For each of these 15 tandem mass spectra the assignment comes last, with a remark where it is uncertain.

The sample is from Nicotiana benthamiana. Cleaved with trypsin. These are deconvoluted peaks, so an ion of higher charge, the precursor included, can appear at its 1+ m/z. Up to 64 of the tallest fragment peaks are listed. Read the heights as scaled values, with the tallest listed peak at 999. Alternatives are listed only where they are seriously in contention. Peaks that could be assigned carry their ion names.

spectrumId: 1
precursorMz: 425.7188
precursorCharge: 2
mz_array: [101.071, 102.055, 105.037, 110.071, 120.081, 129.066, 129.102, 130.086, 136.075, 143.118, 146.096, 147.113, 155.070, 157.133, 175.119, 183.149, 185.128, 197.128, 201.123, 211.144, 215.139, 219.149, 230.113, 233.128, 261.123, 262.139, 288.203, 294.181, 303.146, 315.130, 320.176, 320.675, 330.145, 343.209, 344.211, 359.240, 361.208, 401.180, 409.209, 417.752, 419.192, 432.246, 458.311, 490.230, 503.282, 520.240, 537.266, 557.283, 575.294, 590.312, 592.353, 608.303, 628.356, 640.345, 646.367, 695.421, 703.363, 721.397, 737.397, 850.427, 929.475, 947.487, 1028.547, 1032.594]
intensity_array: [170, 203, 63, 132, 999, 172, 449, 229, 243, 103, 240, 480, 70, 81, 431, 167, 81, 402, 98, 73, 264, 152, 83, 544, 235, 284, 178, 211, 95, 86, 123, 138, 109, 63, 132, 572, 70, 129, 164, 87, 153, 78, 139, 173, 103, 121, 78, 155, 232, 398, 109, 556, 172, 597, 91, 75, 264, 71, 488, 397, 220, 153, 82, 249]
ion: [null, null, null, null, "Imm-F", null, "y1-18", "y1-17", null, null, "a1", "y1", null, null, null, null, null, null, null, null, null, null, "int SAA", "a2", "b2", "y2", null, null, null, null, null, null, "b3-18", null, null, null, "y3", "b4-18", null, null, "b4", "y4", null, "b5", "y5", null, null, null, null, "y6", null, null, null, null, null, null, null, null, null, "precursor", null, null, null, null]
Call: (+26)-FSSAAVDK, likely; alternatively EIAQDFK, unlikely
The fragments do not clearly separate these candidates.

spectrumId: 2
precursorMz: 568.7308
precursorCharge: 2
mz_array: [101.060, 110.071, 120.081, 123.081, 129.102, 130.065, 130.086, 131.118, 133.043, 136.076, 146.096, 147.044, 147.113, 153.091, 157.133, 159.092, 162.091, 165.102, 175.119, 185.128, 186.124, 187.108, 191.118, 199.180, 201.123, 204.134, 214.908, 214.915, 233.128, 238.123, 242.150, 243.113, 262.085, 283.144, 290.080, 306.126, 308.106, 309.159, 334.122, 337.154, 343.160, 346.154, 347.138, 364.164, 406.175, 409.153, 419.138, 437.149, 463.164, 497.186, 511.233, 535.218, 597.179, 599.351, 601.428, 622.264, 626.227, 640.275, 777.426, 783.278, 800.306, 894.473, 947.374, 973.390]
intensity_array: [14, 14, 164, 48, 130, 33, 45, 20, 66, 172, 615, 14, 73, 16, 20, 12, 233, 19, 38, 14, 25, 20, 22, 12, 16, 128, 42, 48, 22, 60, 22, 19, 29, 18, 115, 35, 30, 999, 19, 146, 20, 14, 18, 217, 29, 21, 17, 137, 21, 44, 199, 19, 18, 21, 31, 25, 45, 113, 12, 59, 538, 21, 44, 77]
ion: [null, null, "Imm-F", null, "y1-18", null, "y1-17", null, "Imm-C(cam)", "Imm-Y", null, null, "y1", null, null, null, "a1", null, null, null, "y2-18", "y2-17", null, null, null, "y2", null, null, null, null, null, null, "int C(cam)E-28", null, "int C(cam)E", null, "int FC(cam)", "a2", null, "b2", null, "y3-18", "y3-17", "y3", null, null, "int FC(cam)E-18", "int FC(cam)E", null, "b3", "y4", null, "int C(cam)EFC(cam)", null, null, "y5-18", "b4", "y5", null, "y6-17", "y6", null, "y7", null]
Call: (+26)-YFC(cam)EFC(cam)GK, probable

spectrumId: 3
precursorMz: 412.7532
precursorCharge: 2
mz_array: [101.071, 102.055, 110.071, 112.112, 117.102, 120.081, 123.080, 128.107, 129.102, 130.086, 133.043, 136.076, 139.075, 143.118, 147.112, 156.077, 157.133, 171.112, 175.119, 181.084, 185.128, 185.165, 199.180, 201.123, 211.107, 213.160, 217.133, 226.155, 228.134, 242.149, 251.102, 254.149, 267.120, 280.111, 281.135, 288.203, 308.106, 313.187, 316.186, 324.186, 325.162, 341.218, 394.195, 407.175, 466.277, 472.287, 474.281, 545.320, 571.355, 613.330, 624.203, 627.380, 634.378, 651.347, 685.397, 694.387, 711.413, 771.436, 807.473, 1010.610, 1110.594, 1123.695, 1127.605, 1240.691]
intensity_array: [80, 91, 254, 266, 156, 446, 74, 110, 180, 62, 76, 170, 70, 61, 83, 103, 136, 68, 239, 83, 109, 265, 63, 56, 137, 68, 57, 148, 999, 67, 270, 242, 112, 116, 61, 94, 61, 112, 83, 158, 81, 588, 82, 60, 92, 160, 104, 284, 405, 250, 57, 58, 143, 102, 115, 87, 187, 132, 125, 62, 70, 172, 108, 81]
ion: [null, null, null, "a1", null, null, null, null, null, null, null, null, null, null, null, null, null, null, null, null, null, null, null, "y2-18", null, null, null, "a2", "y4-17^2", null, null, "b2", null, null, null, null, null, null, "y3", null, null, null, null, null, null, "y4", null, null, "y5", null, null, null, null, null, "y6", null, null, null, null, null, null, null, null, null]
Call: (+26)-LNVRPSI, possible

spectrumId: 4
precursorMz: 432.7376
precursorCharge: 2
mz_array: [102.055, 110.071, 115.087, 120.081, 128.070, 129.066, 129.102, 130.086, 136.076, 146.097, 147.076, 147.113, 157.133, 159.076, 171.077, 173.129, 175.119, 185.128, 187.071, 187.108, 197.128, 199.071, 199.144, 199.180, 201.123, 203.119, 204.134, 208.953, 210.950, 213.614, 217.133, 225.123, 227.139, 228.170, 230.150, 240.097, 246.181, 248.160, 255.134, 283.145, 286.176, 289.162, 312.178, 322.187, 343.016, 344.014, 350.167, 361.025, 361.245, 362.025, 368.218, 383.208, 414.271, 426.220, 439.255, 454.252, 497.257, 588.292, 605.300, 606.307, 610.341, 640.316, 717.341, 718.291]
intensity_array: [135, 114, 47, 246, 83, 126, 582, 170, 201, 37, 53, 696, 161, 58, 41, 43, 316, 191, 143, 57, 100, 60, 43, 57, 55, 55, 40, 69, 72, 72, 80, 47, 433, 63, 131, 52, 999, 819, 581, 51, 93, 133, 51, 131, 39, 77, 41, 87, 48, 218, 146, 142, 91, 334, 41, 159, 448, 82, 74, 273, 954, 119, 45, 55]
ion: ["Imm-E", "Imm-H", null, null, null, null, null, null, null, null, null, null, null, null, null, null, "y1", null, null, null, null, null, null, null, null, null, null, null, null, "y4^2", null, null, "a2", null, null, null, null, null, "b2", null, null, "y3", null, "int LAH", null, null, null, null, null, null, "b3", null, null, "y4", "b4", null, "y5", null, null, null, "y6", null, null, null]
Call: (+26)-VELAHGGR, probable

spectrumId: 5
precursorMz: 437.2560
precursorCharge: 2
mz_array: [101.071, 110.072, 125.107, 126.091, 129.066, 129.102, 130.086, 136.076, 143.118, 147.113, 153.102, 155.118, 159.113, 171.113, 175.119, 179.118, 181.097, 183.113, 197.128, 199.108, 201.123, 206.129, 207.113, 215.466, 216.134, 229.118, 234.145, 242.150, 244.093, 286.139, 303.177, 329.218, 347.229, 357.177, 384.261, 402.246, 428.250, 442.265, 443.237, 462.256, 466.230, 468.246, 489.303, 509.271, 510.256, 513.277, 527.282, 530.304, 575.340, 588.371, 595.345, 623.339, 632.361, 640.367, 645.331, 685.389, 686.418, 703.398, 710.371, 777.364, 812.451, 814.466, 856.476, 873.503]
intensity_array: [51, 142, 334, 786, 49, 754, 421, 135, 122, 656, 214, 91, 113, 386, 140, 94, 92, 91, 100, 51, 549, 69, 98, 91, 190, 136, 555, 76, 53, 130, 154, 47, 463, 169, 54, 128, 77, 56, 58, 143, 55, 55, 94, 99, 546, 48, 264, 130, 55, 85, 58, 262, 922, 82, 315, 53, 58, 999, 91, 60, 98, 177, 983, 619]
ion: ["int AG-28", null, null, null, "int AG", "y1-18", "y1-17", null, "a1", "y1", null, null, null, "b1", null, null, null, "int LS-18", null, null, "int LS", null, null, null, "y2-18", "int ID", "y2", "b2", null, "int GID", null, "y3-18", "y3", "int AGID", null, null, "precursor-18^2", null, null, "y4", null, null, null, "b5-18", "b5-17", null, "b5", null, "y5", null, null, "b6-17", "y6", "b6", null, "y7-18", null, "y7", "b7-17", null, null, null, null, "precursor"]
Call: (ac)-KAGIDLSK, probable

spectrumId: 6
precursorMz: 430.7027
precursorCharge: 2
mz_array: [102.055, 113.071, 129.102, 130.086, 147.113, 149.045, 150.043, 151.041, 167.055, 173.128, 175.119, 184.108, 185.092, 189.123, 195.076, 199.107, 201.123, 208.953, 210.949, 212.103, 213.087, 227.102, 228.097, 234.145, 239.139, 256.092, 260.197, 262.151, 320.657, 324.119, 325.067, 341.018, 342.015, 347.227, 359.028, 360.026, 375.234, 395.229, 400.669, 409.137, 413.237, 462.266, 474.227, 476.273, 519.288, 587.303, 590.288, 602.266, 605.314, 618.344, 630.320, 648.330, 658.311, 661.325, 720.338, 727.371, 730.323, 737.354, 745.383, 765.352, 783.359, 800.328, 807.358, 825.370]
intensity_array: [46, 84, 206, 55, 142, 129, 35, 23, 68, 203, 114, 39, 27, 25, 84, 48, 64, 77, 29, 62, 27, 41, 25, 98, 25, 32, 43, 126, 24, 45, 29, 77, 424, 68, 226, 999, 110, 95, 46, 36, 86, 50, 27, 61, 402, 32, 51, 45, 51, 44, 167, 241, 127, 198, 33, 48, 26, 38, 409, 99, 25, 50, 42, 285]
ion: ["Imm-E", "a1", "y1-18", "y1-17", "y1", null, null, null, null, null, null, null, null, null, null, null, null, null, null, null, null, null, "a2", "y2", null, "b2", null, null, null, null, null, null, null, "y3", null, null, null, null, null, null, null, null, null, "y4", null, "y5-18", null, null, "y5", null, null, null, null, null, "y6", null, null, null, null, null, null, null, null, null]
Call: (+26)-NDEELSK, possible

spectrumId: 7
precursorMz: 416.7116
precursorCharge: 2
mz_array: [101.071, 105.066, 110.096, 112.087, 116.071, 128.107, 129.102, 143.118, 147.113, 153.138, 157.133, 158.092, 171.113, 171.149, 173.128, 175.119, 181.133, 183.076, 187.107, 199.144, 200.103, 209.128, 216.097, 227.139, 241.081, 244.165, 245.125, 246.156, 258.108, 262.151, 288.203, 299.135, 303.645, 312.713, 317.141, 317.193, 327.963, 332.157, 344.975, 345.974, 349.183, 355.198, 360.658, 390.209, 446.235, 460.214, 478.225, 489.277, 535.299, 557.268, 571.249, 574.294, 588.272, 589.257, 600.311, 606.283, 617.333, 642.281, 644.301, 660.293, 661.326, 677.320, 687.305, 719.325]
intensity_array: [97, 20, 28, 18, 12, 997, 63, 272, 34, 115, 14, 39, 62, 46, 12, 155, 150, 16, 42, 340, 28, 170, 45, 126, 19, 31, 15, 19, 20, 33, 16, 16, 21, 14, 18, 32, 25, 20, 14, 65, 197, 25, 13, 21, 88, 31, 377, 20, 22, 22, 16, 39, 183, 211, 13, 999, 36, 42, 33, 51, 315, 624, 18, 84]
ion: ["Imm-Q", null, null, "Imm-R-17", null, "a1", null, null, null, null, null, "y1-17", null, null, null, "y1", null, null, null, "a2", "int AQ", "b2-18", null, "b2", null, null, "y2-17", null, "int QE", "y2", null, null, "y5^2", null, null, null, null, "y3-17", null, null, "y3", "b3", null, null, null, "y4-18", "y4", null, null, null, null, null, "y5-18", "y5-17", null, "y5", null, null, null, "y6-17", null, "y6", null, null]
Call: (ac)-LAQESSR, probable

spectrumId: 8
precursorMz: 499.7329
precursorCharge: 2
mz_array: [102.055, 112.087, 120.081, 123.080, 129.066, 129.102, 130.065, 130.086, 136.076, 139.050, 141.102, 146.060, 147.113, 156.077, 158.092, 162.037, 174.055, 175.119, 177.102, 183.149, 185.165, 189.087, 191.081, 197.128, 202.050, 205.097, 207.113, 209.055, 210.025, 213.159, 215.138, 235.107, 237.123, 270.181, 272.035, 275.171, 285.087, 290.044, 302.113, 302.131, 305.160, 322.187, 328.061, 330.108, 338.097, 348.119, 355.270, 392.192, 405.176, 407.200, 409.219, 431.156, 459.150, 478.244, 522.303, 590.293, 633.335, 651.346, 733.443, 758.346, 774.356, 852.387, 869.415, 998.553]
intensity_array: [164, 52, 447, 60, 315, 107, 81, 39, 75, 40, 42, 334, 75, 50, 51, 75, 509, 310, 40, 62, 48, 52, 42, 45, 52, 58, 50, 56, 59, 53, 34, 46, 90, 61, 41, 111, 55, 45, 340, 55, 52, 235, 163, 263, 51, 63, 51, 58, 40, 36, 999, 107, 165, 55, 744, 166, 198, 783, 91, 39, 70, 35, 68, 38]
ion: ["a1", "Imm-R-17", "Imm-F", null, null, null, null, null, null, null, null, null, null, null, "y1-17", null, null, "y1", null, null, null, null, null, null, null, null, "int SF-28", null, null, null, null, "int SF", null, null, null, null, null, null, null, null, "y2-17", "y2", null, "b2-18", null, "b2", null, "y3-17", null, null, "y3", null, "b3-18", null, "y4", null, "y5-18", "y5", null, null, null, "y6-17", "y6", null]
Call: EW(diox)ELSFR, probable

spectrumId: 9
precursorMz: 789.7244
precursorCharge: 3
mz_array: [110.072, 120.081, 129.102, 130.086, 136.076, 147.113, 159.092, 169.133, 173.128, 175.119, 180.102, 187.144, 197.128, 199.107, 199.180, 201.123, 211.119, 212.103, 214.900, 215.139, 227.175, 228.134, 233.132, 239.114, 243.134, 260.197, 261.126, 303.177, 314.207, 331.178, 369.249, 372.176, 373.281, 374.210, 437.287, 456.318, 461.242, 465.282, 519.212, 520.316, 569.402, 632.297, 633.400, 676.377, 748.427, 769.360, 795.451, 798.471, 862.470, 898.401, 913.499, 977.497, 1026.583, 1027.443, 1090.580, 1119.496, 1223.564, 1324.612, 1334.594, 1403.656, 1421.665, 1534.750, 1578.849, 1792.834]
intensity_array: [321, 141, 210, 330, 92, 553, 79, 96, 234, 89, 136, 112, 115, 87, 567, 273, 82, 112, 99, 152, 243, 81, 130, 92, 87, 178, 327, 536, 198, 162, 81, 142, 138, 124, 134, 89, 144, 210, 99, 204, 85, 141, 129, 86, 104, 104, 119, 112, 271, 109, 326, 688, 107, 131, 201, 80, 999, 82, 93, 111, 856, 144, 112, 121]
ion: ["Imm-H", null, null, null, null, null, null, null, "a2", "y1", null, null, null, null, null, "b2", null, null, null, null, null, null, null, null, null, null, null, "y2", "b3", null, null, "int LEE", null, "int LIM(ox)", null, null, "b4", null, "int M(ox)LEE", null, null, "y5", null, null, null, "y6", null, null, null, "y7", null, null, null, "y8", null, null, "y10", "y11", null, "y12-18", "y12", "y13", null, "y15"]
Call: SLIM(ox)LEELPTPVEEHVDDQR with an M+1 precursor, confident

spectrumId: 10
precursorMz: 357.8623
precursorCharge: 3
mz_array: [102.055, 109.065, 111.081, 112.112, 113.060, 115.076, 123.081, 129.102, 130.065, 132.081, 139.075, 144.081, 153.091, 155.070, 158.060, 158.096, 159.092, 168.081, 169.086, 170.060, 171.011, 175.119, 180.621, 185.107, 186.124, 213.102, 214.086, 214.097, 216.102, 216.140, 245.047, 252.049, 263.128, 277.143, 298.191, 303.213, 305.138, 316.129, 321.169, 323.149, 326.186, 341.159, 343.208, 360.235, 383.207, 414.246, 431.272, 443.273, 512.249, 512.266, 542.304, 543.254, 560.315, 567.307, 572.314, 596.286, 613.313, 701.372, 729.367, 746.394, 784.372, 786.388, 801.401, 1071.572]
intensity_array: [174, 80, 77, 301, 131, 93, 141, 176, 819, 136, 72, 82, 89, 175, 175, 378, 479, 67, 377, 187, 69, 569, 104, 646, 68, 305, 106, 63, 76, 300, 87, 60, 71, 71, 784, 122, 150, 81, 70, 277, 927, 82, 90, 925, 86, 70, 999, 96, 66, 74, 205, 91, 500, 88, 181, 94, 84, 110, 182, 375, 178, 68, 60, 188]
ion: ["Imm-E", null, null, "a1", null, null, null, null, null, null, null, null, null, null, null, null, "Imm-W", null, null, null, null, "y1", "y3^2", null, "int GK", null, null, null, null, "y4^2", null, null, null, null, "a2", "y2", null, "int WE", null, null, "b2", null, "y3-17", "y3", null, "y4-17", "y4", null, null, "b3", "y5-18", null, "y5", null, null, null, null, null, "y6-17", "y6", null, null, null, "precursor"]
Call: (+26)-IWWEAGKR, likely

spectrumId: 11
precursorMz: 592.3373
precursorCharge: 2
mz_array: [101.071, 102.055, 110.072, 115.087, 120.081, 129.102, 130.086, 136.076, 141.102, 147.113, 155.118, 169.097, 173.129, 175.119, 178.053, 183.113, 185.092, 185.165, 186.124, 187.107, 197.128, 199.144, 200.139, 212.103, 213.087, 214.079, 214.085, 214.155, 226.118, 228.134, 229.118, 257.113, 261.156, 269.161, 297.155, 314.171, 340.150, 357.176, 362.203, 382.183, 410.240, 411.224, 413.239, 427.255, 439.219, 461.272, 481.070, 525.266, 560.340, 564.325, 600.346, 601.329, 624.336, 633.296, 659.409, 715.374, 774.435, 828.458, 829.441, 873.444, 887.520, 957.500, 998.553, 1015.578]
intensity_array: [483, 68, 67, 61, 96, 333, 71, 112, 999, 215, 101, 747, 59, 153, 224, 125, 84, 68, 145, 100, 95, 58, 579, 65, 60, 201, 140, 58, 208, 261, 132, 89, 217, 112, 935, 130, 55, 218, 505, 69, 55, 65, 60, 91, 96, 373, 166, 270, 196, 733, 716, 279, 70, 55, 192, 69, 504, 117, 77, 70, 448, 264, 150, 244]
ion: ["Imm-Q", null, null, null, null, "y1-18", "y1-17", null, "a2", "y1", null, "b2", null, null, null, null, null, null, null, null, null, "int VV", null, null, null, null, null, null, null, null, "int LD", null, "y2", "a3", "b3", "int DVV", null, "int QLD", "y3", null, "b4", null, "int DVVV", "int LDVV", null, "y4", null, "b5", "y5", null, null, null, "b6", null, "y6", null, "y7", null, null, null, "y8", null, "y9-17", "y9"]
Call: (+26)-AAQLDVVVTNK, probable

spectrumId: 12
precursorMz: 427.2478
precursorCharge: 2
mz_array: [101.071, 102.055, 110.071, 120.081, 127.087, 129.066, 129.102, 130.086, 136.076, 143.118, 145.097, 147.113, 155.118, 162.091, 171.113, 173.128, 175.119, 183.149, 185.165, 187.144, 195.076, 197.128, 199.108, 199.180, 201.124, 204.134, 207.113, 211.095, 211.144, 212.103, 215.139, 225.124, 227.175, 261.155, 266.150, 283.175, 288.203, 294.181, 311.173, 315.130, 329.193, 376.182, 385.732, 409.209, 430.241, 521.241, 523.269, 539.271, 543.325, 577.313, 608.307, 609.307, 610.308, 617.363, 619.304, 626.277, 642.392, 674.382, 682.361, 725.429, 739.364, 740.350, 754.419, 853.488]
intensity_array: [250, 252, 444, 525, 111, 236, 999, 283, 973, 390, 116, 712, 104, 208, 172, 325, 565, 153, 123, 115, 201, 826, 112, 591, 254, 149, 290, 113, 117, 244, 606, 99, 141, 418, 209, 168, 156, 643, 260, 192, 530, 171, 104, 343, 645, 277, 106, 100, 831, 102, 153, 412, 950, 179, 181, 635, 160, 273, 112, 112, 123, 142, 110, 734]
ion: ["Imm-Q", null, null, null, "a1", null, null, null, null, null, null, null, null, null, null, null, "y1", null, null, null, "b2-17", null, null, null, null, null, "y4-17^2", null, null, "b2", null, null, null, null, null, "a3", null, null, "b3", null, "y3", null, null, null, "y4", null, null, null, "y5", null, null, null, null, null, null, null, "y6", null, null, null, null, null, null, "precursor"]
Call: (+26)-QGVLTPGR, possible

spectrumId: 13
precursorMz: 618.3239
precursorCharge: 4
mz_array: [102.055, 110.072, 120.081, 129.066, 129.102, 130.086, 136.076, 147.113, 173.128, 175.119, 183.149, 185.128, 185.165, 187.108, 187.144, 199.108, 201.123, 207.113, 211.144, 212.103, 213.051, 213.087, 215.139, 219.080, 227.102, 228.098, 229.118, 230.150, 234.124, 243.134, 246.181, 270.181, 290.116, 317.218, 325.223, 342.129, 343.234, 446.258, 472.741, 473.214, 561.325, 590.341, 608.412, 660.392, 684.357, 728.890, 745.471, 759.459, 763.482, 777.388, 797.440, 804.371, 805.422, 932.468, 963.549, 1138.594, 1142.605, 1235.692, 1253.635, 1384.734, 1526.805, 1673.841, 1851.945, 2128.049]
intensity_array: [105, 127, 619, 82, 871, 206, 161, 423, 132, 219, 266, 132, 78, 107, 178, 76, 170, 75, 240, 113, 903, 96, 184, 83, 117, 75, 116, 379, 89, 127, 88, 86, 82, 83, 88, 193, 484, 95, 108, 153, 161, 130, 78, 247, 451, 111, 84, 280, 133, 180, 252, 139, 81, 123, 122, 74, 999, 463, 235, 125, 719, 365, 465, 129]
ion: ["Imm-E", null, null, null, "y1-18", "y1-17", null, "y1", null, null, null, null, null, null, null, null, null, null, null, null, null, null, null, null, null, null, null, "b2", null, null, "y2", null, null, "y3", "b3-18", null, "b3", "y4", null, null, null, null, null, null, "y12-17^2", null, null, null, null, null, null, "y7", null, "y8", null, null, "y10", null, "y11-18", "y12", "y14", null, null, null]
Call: TKIPEEIMAALEPIKDNEEAVK with an M+2 precursor, probable

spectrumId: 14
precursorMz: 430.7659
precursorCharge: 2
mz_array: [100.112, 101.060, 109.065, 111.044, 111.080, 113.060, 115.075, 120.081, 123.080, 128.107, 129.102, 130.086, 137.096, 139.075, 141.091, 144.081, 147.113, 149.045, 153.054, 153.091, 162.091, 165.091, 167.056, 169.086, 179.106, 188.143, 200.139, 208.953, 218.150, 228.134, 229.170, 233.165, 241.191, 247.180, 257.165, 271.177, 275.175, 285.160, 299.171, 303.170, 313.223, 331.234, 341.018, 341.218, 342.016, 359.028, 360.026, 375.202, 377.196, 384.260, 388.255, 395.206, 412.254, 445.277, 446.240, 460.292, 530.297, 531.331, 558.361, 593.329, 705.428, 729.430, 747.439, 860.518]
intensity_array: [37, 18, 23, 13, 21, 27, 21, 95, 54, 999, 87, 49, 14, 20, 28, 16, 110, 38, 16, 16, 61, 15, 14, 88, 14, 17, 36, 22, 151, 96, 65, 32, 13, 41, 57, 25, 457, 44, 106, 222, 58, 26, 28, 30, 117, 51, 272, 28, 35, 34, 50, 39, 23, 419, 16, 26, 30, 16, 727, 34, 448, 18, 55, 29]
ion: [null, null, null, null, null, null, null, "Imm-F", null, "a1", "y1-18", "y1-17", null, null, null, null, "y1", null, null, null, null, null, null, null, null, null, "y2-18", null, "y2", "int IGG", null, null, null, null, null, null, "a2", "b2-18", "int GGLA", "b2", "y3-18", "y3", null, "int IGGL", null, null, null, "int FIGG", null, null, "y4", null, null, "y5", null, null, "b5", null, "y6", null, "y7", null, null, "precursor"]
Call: (ac)-IFIGGLAK, likely

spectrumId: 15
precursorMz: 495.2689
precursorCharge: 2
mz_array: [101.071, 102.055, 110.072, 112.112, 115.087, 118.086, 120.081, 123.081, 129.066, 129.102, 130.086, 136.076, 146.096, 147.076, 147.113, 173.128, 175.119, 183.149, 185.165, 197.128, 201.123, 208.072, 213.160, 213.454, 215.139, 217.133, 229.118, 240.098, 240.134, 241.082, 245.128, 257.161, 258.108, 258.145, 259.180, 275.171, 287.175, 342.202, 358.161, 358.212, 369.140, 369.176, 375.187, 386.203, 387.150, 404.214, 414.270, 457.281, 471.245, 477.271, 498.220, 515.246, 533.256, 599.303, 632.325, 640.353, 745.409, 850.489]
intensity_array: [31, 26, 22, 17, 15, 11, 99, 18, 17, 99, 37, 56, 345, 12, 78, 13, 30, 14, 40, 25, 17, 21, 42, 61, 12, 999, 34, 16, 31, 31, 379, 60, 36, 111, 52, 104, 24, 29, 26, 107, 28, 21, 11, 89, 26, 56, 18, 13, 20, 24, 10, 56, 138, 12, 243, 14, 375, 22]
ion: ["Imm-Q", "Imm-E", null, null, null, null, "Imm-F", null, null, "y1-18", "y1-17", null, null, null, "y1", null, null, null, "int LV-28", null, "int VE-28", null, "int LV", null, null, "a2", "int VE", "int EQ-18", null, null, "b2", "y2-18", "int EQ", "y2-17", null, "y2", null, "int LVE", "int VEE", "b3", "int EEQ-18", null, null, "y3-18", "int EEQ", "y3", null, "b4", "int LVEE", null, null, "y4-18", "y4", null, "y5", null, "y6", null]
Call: (+26)-AFLVEEQK, probable